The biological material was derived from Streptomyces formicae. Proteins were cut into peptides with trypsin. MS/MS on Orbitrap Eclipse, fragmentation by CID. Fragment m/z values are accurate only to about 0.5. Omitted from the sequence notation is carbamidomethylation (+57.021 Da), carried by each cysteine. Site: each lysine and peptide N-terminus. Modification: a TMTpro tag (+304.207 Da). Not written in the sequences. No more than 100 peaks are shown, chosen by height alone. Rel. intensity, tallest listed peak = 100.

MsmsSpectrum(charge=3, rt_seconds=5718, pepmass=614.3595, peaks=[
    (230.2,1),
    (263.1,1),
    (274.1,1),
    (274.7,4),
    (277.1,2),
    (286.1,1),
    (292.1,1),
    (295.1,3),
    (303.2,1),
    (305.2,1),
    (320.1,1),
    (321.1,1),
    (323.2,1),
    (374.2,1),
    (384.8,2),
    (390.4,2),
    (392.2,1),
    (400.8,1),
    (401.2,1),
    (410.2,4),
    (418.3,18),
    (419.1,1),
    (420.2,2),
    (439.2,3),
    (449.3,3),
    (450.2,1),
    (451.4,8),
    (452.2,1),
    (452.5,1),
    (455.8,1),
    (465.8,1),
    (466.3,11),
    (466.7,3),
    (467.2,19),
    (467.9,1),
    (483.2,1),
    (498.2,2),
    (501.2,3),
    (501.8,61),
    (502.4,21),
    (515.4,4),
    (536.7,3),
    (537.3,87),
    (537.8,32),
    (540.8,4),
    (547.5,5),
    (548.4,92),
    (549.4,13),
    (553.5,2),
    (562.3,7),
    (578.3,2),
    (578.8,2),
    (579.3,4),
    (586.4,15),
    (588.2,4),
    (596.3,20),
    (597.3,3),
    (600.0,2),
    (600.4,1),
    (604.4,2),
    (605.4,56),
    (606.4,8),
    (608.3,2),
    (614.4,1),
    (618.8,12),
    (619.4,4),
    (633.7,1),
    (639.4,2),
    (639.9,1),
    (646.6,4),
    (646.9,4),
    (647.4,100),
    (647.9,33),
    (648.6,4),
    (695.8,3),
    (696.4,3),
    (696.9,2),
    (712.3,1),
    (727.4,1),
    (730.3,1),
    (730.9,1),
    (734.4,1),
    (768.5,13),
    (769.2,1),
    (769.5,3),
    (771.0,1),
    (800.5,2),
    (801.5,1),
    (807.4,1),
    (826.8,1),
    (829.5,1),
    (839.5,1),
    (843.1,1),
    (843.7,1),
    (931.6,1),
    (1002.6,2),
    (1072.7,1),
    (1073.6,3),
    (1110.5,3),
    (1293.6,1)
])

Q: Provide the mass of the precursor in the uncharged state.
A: It is 1840.057 Da, since (m/z − 1.00728) × 3 gives that value.

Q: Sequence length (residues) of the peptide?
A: Length: 11 residues.

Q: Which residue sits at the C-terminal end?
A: Lysine [K].

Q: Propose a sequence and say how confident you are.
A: LPVWMAAYGPK (0.99)

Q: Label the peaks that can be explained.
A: b9++ = 647.4 | y2 = 548.4 | b7++ = 537.3 | b6++ = 501.8 | y3 = 605.4 | b3-H2O = 596.3 | b1 = 418.3 | a3 = 586.4 | y2 M+1 = 549.4 | y4 = 768.5 | b8++ = 618.8 | b5++ = 466.3 | y1 = 451.4 | y3 M+1 = 606.4 | b2 = 515.4 | y2++ = 274.7 | b3-H2O M+1 = 597.3 | b7 = 1073.6 | y4++ = 384.8 | y5++ = 420.2 | b6 = 1002.6 | y1 M+1 = 452.2 | b1 M+1 = 419.1

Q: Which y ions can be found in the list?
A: y1, y2, y3, y4 and y5.

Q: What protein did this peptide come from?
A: N5,N10-methylenetetrahydromethanopterin reductase-related protein (KY5_6757, A0A291QK15), residues 146 to 156; it is shared, with other genes numbering 1.

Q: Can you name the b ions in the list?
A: b1, b2, b5, b6, b7, b8 and b9.